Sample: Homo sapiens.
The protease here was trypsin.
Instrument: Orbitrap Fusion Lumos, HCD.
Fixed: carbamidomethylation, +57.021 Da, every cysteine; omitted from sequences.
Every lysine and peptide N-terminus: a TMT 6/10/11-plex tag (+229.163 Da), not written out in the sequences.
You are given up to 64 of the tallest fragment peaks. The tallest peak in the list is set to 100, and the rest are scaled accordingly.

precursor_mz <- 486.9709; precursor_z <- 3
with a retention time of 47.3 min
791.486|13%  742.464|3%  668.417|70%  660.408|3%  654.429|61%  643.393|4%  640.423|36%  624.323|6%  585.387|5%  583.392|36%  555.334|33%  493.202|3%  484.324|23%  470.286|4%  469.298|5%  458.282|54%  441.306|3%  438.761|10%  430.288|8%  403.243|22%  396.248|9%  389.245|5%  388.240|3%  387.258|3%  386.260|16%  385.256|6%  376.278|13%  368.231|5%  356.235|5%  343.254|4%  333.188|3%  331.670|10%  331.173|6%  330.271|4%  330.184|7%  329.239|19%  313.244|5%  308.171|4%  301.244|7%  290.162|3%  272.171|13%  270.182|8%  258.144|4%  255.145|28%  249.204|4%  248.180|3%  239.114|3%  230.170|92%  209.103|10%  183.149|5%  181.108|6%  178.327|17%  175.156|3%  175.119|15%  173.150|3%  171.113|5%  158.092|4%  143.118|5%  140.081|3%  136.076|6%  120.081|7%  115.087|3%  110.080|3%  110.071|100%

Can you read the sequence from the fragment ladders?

Since the precursor at m/z 486.9709 has charge 3+, its neutral mass is 1457.891 Da.

y series (read from the C-terminus; start 19.018, water plus a proton):
y1 175.119: +156.101 = R
y2 272.171: +97.052 = P
y3 385.256: +113.085 = L/I
y4 484.324: +99.068 = V
y5 583.392: +99.068 = V
y6 654.429: +71.037 = A
y7 791.486: +137.057 = H
Remainder from the last y ion to MH+: 667.41 = a gap (residues unknown)

Here is the b series, read from the N-terminus and starting from a proton (1.007):
b1 329.239: +328.232 = V with the terminal +229.16
b2 458.282: +129.043 = E
b3 555.334: +97.052 = P
b4 668.417: +113.083 = L/I

Matched peptide: VEPIHAVVLPR. Calculated mass: 1457.892 Da. These steps cannot tell L from I.

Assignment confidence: 0.99
Ion assignments:
imm. H: 110.07
AV-CO internal: 143.12
y1-NH3: 158.09
AV internal: 171.11
y1: 175.12
HA-CO internal: 181.11
HA internal: 209.10
cleaved tag: 230.17
y2-NH3: 255.15
AVV internal: 270.18
y2: 272.17
a1: 301.24
HAV internal: 308.17
b1: 329.24
y3-NH3: 368.23
y3: 385.26
y7++: 396.25
b5++: 403.24
a2: 430.29
b6++: 438.76
b2: 458.28
y4: 484.32
b3: 555.33
y5: 583.39
a4: 640.42
y6: 654.43
b4: 668.42
y7: 791.49